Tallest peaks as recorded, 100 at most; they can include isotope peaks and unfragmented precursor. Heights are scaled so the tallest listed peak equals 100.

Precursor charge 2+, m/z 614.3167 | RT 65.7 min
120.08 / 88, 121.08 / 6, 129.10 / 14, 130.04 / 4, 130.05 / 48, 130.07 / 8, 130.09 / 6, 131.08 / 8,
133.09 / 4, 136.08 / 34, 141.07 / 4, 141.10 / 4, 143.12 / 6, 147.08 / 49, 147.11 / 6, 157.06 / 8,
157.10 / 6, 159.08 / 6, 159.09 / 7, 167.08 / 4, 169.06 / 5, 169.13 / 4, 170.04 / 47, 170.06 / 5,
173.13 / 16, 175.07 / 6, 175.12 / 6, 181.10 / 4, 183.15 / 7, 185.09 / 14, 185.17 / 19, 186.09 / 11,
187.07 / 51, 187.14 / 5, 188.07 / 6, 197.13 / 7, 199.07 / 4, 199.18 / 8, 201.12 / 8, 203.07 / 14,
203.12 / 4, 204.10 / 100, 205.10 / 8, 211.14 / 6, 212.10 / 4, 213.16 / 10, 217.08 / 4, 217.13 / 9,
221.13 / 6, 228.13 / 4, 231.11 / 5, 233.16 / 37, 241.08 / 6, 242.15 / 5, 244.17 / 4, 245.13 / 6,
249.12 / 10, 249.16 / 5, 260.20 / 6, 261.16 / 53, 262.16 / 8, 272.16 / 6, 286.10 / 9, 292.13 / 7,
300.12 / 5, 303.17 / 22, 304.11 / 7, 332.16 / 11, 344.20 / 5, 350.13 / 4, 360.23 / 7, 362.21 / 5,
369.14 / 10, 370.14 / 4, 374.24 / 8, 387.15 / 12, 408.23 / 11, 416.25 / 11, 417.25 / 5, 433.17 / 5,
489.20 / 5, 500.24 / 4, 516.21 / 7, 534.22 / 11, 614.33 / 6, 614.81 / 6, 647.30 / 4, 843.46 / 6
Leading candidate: SDTTFLFLVGQ
Estimated confidence: firm
Alternatives: none in contention
Modifications: none | Calculated monoisotopic mass: 1226.6183 Da | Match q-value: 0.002 | Measured neutral mass: 1226.619 Da | Order not fixed by the main ion series: S1-D2, T4-F7
Assignments:
y1: 147.08
y2: 204.10
y3: 303.17
y4: 416.25
b2: 203.07
b3: 304.11
y1-NH3: 130.05
y2-H2O: 186.09
y2-NH3: 187.07
b3-H2O: 286.10
b4-H2O: 387.15
b5-H2O: 534.22
b6-H2O: 647.30
a2: 175.07
internal-VG-CO: 129.10
internal-VG: 157.10
internal-LV-CO: 185.17
internal-DT-H2O: 199.07
internal-LV: 213.16
internal-DT: 217.08
internal-TF-CO: 221.13
internal-TF-H2O: 231.11
internal-FL-CO: 233.16
internal-TF: 249.12
internal-FL: 261.16
internal-TFL-H2O: 344.20
internal-FLV: 360.23
internal-TFL: 362.21
internal-LFL: 374.24
internal-FLF: 408.23
internal-FLVG: 417.25
imm F: 120.08
imm F iso1: 121.08
y2-NH3 iso1: 188.07
y2 iso1: 205.10
internal-FL iso1: 262.16

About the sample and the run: Sample source (organism): Mus musculus. The sample: material: kidney mitochondrial membranes; genotype: wild type; health: healthy; time: age 4-5 weeks. Protease for the digest: trypsin. Spectra were recorded on Q Exactive HF using HCD fragmentation.